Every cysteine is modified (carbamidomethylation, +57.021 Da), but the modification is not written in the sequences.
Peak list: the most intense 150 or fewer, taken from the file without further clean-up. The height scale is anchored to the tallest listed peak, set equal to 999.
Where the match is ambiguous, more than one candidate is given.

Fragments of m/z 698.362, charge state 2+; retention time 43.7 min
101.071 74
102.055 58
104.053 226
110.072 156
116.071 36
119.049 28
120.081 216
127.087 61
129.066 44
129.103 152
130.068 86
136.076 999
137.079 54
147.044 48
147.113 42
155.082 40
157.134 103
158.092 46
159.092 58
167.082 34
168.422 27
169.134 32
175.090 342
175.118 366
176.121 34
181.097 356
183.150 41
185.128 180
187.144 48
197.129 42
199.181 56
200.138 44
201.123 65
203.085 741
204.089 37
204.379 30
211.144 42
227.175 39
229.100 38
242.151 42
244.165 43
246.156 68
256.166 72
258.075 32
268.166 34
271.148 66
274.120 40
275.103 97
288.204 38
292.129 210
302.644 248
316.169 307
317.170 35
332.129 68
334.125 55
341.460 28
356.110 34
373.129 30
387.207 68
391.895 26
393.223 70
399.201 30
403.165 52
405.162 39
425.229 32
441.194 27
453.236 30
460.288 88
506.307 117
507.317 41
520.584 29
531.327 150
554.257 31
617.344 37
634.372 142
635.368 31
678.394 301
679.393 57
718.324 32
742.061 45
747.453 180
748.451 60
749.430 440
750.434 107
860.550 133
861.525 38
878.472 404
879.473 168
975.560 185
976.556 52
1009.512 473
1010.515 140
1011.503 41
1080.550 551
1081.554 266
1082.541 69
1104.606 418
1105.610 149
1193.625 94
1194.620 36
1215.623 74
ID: MAIAMEAFATALR
Conf.: very strong, 99%
Elemental formula: C61H102N16O17S2
From protein: T-complex protein 1 subunit beta (EmuJ_000702700, A0A068Y3Z8)
Position in protein: 513-525
Neutral mass: 1394.709 Da
Order not shown by the fragments: M1-A2, T10-A11
What each peak is: [(203.085, "b2"), (1080.550, "y10"), (1009.512, "y9"), (749.430, "y7"), (878.472, "y8"), (175.118, "y1"), (175.090, "a2"), (316.169, "b3"), (678.394, "y6"), (1081.554, "y10 M+1"), (104.053, "imm(M)"), (120.081, "imm(F)"), (185.128, "int. AI"), (879.473, "y8 M+1"), (531.327, "y5"), (1010.515, "y9 M+1"), (750.434, "y7 M+1"), (157.134, "int. AI-28"), (1193.625, "y11"), (460.288, "y4"), (256.166, "int. AIA"), (332.129, "int. AME"), (387.207, "b4"), (102.055, "imm(E)"), (679.393, "y6 M+1"), (403.165, "int. AMEA"), (158.092, "y1-17"), (288.204, "y2"), (204.089, "b2 M+1"), (1194.620, "y11 M+1"), (317.170, "b3 M+1"), (176.121, "y1 M+1"), (718.324, "b7")]

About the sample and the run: Sample: Echinococcus multilocularis. Digestion enzyme: trypsin. Fragmentation: HCD.